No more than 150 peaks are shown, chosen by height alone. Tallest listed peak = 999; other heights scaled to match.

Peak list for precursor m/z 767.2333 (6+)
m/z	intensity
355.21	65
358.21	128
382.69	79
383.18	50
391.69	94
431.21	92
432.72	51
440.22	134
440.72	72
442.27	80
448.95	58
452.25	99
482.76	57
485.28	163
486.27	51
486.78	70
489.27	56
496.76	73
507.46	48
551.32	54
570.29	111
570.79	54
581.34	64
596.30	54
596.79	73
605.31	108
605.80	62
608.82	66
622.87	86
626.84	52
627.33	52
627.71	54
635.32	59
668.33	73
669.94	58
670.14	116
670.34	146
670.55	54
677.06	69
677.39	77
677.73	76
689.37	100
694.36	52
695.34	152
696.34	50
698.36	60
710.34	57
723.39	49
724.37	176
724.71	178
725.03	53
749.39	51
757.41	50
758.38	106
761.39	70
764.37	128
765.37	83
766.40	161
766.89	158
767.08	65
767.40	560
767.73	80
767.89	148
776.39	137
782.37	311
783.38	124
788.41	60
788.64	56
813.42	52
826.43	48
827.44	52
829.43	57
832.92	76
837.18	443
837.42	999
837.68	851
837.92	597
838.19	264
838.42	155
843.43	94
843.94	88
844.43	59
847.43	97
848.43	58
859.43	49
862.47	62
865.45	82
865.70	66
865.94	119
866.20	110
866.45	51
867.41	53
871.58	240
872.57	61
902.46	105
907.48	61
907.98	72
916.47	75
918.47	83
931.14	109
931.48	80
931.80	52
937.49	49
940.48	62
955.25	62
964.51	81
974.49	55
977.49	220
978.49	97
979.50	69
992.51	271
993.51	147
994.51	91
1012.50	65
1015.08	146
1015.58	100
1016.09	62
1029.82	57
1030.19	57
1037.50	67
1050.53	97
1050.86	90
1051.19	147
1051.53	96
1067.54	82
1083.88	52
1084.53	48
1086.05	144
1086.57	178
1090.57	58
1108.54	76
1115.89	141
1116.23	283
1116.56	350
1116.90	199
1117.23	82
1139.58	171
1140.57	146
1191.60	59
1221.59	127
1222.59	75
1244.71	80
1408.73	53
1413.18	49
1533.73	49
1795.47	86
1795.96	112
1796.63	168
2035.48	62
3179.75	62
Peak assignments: 486.78 -> y8++ | 608.82 -> y10++ +ED | 758.38 -> y13++ +LAD | 843.43 -> y15++ +GI | 907.48 -> y16++ +K | 1050.53 -> y27+++ | 1115.89 -> y29+++ +PV | 355.21 -> b3+ +RPT | 695.34 -> b6+ +PQD | 782.37 -> b7+ +S | 391.69 -> b7++ | 440.22 -> b8++ +P | 992.51 -> b9+ +I | 496.76 -> b9++ | 1139.58 -> b10+ +F | 570.29 -> b10++ | 626.84 -> b11++ +L | 749.39 -> y13-H2O++ | 764.37 -> b7-H2O+ | 382.69 -> b7-H2O++ | 431.21 -> b8-H2O++ | 974.49 -> b9-H2O+ | 964.51 -> a9+ | 358.21 -> internal PIF | 383.18 -> b7-H2O++ iso1 | 440.72 -> b8++ iso1 | 570.79 -> b10++ iso1 | 696.34 -> b6+ iso1 | 765.37 -> b7-H2O+ iso1 | 783.38 -> b7+ iso1 | 843.94 -> y15++ iso1 | 844.43 -> y15++ iso2 | 907.98 -> y16++ iso1 | 993.51 -> b9+ iso1 | 1116.23 -> y29+++ iso1 | 1116.56 -> y29+++ iso2 | 1116.90 -> y29+++ iso3
Shortlist:
1) RPTPQDSPIFLPVDDTSFRWVESLKGILADEDSSRPVWLK selected as M+1: 0.30
2) RPTPQDSPIFLPVDDTSFR(cit)WVESLKGILADEDSSRPVWLK: 0.05
A deamidated peptide is hard to tell from a heavier isotope of the unmodified one.

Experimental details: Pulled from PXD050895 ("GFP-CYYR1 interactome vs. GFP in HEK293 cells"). Sampled organism(s): Homo sapiens. Sample conditions: strain: HEK293; material: cell lysate; extract: GFP-Trap affinity pull-down. The peptides come from proteins digested with trypsin. Run on Q Exactive HF-X, fragmented with HCD.